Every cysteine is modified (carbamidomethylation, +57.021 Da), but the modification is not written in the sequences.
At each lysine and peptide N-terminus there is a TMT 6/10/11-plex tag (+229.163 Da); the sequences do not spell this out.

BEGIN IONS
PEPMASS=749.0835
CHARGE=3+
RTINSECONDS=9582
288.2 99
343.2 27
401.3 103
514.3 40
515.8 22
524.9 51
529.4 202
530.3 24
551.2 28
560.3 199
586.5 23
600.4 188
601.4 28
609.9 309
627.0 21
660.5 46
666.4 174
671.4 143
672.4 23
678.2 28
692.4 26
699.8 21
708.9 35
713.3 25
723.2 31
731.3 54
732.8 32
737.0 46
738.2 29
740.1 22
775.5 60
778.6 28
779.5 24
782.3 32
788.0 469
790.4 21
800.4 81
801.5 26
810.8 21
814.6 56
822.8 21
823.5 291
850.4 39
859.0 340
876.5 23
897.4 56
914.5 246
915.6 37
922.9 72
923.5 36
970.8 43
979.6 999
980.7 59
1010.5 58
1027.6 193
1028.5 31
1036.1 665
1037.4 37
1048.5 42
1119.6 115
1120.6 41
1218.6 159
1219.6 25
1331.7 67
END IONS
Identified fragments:
m/z 979.6: b(17)++
m/z 1036.1: b(18)++
m/z 788.0: b(13)++
m/z 859.0: b(15)++
m/z 609.9: b(10)++
m/z 823.5: b(14)++
m/z 914.5: y(8)
m/z 529.4: y(4)
m/z 560.3: b(9)++
m/z 1027.6: y(9)
m/z 600.4: y(5)
m/z 666.4: b(11)++
m/z 1218.6: b(10)
m/z 671.4: y(6)
m/z 1119.6: b(9)
m/z 401.3: y(3)
m/z 288.2: y(2)
m/z 800.4: y(7)
m/z 1331.7: b(11)
m/z 775.5: b(5)
m/z 1010.5: y(9)-NH3
m/z 897.4: y(8)-NH3
m/z 660.5: b(4)
m/z 1048.5: b(8)
m/z 1120.6: b(9) isotope
m/z 514.3: y(9)++
m/z 1028.5: y(9) isotope
m/z 601.4: y(5) isotope
m/z 343.2: b(1)
m/z 801.5: y(7) isotope
m/z 1219.6: b(10) isotope
m/z 530.3: y(4) isotope
m/z 876.5: b(6)
m/z 672.4: y(6) isotope
Top hit: ILGFDTGDAVLNEAAQILR
Estimated confidence: high, 99%
PTMs: only the fixed ones
Formula: C97[13C]4H166N25[15N]O31
Intensity explained: 85%
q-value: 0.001
Taxon: Homo sapiens
Observed mass: 2244.229 Da
Residues whose order the peaks leave open: L2-F4, G7-D8

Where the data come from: The sample analysed here came from Homo sapiens. Experimental condition: fraction: 18. Proteolysis: trypsin. Instrument: Orbitrap Fusion Lumos, CID. Fragments were measured at unit resolution, so match them within 0.5 m/z.